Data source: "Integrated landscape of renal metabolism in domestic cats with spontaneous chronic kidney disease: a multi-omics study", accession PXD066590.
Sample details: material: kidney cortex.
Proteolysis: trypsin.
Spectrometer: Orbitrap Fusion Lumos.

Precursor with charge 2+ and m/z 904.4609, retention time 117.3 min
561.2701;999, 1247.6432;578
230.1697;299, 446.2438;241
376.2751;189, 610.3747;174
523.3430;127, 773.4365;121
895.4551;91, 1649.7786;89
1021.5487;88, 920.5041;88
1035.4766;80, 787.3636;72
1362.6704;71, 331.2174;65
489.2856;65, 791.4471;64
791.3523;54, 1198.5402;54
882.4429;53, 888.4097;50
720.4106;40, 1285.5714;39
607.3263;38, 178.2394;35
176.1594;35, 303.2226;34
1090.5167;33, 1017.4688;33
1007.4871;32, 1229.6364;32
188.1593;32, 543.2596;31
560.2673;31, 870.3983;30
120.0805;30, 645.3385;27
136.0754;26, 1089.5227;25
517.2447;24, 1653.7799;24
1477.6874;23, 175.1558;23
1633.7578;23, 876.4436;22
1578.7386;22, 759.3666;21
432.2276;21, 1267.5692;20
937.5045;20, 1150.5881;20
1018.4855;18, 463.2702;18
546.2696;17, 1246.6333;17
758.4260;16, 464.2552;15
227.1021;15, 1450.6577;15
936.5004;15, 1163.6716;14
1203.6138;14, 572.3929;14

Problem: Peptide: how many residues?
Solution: Length: 11 residues.

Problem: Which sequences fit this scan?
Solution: (tmt)-TDDPETFYSFK(tmt) (firm)

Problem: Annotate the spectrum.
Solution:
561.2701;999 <b3>, 1247.6432;578 <y8>
230.1697;299 <intact tag>, 446.2438;241 <b2>
376.2751;189 <y1>, 610.3747;174 <y3>
523.3430;127 <y2>, 773.4365;121 <y4>
895.4551;91 <parent-H2O++>, 1649.7786;89 <none>
1021.5487;88 <y6>, 920.5041;88 <y5>
1035.4766;80 <b7>, 787.3636;72 <b5>
1362.6704;71 <y9>, 331.2174;65 <b1>
489.2856;65 <none>, 791.4471;64 <none>
791.3523;54 <none>, 1198.5402;54 <b8>
882.4429;53 <none>, 888.4097;50 <b6>
720.4106;40 <none>, 1285.5714;39 <b9>
607.3263;38 <none>, 178.2394;35 <none>
176.1594;35 <none>, 303.2226;34 <a1>
1090.5167;33 <none>, 1017.4688;33 <b7-H2O>
1007.4871;32 <a7>, 1229.6364;32 <y8-H2O>
188.1593;32 <none>, 543.2596;31 <b3-H2O>
560.2673;31 <none>, 870.3983;30 <b6-H2O>
120.0805;30 <immonium F>, 645.3385;27 <none>
136.0754;26 <immonium Y>, 1089.5227;25 <none>
517.2447;24 <none>, 1653.7799;24 <none>
1477.6874;23 <y10>, 175.1558;23 <none>
1633.7578;23 <none>, 876.4436;22 <none>
1578.7386;22 <none>, 759.3666;21 <a5>
432.2276;21 <none>, 1267.5692;20 <b9-H2O>
937.5045;20 <none>, 1150.5881;20 <y7>
1018.4855;18 <none>, 463.2702;18 <none>
546.2696;17 <none>, 1246.6333;17 <none>
758.4260;16 <none>, 464.2552;15 <none>
227.1021;15 <internal PE>, 1450.6577;15 <none>
936.5004;15 <none>, 1163.6716;14 <none>
1203.6138;14 <none>, 572.3929;14 <none>

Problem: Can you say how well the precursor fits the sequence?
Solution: Expected m/z 904.4614; deviation -0.5 ppm.

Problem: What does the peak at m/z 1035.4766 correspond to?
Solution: At m/z 1035.4766: b7, corresponding to the first 7 residues (TDDPETF), charge 1+.